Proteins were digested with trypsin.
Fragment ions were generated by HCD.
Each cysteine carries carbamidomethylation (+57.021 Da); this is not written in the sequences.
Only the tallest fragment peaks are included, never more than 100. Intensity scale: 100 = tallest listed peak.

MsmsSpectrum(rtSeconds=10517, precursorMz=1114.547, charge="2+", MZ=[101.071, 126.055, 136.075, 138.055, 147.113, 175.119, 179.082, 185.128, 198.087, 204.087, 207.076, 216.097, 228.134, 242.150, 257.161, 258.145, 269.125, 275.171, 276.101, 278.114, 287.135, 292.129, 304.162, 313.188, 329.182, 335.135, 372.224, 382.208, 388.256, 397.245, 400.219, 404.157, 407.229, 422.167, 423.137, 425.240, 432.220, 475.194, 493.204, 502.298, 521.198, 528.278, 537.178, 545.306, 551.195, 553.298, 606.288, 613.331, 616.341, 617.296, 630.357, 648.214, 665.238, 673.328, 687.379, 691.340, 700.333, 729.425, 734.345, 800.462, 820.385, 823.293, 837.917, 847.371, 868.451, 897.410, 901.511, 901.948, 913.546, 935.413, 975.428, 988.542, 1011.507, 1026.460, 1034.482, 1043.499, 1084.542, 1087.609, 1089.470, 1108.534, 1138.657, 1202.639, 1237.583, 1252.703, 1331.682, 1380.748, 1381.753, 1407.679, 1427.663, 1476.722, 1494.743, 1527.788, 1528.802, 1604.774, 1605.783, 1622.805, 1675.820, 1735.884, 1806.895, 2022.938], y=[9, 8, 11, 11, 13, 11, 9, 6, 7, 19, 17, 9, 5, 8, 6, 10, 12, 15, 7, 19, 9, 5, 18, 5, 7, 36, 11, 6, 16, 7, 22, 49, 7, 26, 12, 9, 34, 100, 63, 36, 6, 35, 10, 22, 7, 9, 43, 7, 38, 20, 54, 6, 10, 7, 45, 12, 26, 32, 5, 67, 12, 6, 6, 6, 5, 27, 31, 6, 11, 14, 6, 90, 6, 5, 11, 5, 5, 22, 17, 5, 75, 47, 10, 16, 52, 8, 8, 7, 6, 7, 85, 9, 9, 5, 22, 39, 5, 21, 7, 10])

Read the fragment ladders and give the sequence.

The 2+ precursor at m/z 1114.547 corresponds to a neutral mass of 2227.079 Da.

We read the y series from the C-terminus, starting from water plus a proton (19.018):
y1 147.113: +128.095 = K
y2 275.171: +128.058 = Q
y3 388.256: +113.085 = L/I
y4 502.298: +114.042 = N
y5 630.357: +128.059 = Q
y6 729.425: +99.068 = V
y7 800.462: +71.037 = A
y8 901.511: +101.049 = T
y9 988.542: +87.031 = S
y10 1087.609: +99.067 = V
y11 1202.639: +115.030 = D
y12 1331.682: +129.043 = E
y13 1494.743: +163.061 = Y
y14 1622.805: +128.062 = Q
y15 1735.884: +113.079 = L/I
Gap from the last y ion to MH+: 492.20 = a stretch that the mass alone does not identify

b series, N-terminal residue first, counted from a proton (1.007):
b1 207.076: +206.069 = Y with the terminal +43.01
b2 278.114: +71.038 = A
b3 335.135: +57.021 = G
b4 422.167: +87.032 = S
b5 493.204: +71.037 = A
b6 606.288: +113.084 = L/I
b7 734.345: +128.057 = Q
b8 897.410: +163.065 = Y
b9 1026.460: +129.050 = E

The matching peptide is [Carbamyl]-YAGSALQYEDVSTAVQNLQK; 2227.076 Da is its calculated mass. Telling L from I takes more than these masses.

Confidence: 99%
Matched peaks:
101.071  imm Q
136.075  imm Y
147.113  y1
179.082  a1
185.128  internal AL
198.087  internal AGS-H2O
207.076  b1
216.097  internal AGS
228.134  internal VQ
242.150  internal LQ
257.161  y2-H2O
258.145  y2-NH3
275.171  y2
278.114  b2
287.135  internal AGSA
292.129  internal QY
313.188  internal ALQ
329.182  internal GSAL
335.135  b3
388.256  y3
400.219  internal SALQ
404.157  b4-H2O
422.167  b4
475.194  b5-H2O
493.204  b5
502.298  y4
606.288  b6
613.331  y5-NH3
630.357  y5
729.425  y6
734.345  b7
800.462  y7
868.451  y15++
897.410  b8
901.511  y8
988.542  y9
1011.507  y19++
1026.460  b9
1087.609  y10
1202.639  y11
1331.682  y12
1476.722  y13-H2O
1494.743  y13
1605.783  y14-NH3
1622.805  y14
1735.884  y15